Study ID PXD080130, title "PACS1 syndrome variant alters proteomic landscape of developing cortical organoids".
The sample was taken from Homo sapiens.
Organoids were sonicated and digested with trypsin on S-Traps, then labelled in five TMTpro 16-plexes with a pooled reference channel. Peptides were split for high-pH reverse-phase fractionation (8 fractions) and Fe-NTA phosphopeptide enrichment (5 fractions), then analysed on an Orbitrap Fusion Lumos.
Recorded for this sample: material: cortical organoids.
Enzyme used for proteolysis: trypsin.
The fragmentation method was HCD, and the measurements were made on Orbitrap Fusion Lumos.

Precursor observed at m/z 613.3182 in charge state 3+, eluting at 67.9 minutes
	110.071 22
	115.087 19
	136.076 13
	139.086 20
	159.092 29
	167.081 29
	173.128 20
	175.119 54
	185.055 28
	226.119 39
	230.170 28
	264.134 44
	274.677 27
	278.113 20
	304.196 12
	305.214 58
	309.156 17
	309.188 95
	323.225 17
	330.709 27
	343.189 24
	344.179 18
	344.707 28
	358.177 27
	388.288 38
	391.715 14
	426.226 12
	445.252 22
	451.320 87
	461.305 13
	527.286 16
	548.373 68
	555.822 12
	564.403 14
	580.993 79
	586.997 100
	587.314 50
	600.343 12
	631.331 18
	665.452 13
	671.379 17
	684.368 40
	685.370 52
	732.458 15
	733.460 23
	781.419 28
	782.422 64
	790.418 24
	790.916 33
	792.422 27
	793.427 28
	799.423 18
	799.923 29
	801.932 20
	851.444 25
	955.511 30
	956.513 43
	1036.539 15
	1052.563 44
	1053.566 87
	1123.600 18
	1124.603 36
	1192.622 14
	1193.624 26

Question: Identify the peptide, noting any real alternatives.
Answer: [TMTpro]-SRS[Phospho]APPNLWAAQR - confident, 98%

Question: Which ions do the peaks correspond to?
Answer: 159.09 imm. W; 175.12 y1; 274.68 b2²⁺; 305.21 intact tag; 309.19 b3-H3PO4²⁺; 344.71 b4-H3PO4²⁺; 358.18 b3²⁺; 445.25 y4; 631.33 y5; 955.51 y8; 1052.56 y9; 1123.60 y10; 1192.62 y11-H3PO4

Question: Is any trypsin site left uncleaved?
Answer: Yes: after R2 (1 in all).